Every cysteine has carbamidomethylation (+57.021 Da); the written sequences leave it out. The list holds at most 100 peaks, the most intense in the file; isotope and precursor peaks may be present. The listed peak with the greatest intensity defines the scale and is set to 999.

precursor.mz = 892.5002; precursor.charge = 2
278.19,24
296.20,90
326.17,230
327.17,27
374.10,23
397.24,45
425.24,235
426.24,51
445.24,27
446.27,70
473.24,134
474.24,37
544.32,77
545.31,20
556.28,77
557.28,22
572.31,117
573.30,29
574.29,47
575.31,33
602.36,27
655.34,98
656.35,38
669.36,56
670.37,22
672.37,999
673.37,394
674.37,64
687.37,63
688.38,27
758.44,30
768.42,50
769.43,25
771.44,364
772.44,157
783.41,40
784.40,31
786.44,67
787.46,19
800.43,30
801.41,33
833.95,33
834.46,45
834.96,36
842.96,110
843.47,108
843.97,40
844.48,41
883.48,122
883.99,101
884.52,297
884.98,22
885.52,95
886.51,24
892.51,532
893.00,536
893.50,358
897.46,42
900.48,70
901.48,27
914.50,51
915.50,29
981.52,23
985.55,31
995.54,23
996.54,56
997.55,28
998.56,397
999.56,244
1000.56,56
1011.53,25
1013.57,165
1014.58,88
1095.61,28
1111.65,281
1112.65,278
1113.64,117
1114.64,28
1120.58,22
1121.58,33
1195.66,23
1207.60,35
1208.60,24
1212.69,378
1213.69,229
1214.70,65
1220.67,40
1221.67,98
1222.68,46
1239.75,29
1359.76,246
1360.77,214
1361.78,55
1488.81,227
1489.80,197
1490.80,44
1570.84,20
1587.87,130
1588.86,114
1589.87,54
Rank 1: VPVEFTLNLVPESLAR (confidence 99%)
Calculated mass: 1782.9880 Da
Precursor mass error: -1.2 ppm
Bond coverage: 12 of 15
Organism: Myxococcus xanthus
Order not fixed by the main ion series: S13-R16
Fragment assignments: 446.27 [y4+], 575.31 [y5+], 672.37 [y6+], 771.44 [y7+], 884.52 [y8+], 998.56 [y9+], 1111.65 [y10+], 1212.69 [y11+], 1359.76 [y12+], 1488.81 [y13+], 1587.87 [y14+], 842.96 [y15++], 296.20 [b3+], 425.24 [b4+], 572.31 [b5+], 786.44 [b7+], 900.48 [b8+], 1013.57 [b9+], 981.52 [y9-NH3+], 1195.66 [y11-NH3+], 1570.84 [y14-NH3+], 833.95 [y15-H2O++], 834.46 [y15-NH3++], 278.19 [b3-H2O+], 655.34 [b6-H2O+], 768.42 [b7-H2O+], 995.54 [b9-H2O+], 996.54 [b9-NH3+], 1095.61 [b10-NH3+], 397.24 [a4+], 544.32 [a5+], 892.51 [p++], 326.17 [int(PVE)], 473.24 [int(PVEF)], 574.29 [int(PVEFT)], 426.24 [b4+ 13C], 474.24 [int(PVEF) 13C], 573.30 [b5+ 13C], 656.35 [b6-H2O+ 13C], 673.37 [y6+ 13C], 674.37 [y6+ 13C2], 769.43 [b7-H2O+ 13C], 772.44 [y7+ 13C], 834.96 [y15-NH3++ 13C], 843.47 [y15++ 13C], 843.97 [y15++ 13C2], 885.52 [y8+ 13C], 901.48 [b8+ 13C], 997.55 [b9-NH3+ 13C], 999.56 [y9+ 13C], 1000.56 [y9+ 13C2], 1014.58 [b9+ 13C], 1112.65 [y10+ 13C], 1213.69 [y11+ 13C], 1214.70 [y11+ 13C2], 1360.77 [y12+ 13C], 1361.78 [y12+ 13C2], 1588.86 [y14+ 13C], 1589.87 [y14+ 13C2]

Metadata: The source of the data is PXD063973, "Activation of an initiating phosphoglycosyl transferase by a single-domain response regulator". The biological material was derived from Myxococcus xanthus DK 1622. Sample conditions: strain: DK1622 background; material: cells. Proteolytic enzyme: trypsin. Which instrument and fragmentation? Orbitrap Exploris 480 and HCD.